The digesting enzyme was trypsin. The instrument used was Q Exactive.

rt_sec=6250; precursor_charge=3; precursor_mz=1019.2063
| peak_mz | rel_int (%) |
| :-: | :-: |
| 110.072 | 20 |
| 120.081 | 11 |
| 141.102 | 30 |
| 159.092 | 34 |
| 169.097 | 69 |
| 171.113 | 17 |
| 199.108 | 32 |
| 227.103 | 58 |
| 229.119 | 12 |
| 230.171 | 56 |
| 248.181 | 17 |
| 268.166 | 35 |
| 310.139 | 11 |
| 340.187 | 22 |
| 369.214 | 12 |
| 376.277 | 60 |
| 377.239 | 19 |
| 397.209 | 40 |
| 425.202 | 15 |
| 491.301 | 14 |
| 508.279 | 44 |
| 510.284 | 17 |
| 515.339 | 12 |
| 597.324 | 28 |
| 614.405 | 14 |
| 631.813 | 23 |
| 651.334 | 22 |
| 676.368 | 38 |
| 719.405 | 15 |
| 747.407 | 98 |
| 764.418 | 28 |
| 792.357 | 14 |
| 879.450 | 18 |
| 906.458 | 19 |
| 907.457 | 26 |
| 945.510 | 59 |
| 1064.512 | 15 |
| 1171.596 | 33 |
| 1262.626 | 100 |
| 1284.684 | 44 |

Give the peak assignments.
376.28	y1
491.30	y2
651.33	y3
764.42	y4
879.45	y5
1064.51	y7
1262.63	y9
631.81	y9++
377.24	b1
508.28	b2
676.37	b4
747.41	b5
945.51	b7
1171.60	b9
1284.68	b10
141.10	PA-CO internal
169.10	PA internal
171.11	AV internal
199.11	PT internal
227.10	PE internal
229.12	VE internal
268.17	PAV internal
340.19	PEL internal
369.21	LPTG internal
397.21	PAVE internal
425.20	PTPE internal
120.08	imm F
230.17	whole tag

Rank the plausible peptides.
[+229.1629]-FMPAAPTPELPAVELPTGQDLC[+57.0215]DK[+229.1629]
How sure: very strong
Other possibilities: none